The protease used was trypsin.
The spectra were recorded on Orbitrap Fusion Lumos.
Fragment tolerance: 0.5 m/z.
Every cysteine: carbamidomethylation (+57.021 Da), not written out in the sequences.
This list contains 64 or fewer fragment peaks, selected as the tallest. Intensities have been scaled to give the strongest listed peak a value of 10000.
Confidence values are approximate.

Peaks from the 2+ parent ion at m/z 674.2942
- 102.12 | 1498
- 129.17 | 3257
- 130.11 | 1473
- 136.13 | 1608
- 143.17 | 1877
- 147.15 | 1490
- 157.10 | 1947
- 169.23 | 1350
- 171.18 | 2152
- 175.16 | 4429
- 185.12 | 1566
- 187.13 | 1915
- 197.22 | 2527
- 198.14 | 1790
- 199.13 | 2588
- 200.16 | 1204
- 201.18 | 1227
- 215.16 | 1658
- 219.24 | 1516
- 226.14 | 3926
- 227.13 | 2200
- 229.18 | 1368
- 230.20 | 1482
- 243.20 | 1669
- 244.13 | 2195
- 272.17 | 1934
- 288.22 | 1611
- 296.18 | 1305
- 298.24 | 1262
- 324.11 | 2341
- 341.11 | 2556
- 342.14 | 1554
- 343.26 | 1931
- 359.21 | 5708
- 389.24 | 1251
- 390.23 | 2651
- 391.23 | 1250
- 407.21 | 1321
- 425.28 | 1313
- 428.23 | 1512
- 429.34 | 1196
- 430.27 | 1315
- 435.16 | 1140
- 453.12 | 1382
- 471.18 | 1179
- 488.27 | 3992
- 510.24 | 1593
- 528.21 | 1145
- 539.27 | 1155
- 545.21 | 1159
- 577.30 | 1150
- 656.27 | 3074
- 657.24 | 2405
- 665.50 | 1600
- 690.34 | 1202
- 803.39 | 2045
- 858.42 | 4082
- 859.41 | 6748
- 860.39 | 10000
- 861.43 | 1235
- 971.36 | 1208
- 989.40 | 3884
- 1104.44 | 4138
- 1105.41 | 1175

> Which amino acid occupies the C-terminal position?
R, arginine.

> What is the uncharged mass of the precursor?
Taking the proton mass 1.00728 off the m/z and then multiplying by 2 gives 1346.574 Da.

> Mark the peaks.
a1 102.12; b1 130.11; y1-18 157.10; y1 175.16; b2-18 226.14; b2 244.13; y2 288.22; b3-18 341.11; y3 359.21; b4-17 471.18; y4 488.27; b5-17 528.21; b5 545.21; b6-18 656.27; prec-18(2+) 665.50; y6 803.39; y7 860.39; y7 isotope 861.43; b8-18 971.36; y8 or b8 989.40; y9 1104.44; y9 isotope 1105.41

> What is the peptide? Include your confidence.
(ac)-SNDEGEWEALR
Conf.: 85%
Competing matches: none

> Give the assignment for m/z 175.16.
The peak at m/z 175.16 is y1: the last residue (R), charge 1+.

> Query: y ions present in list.
y1, y2, y3, y4, y6, y7 and y9.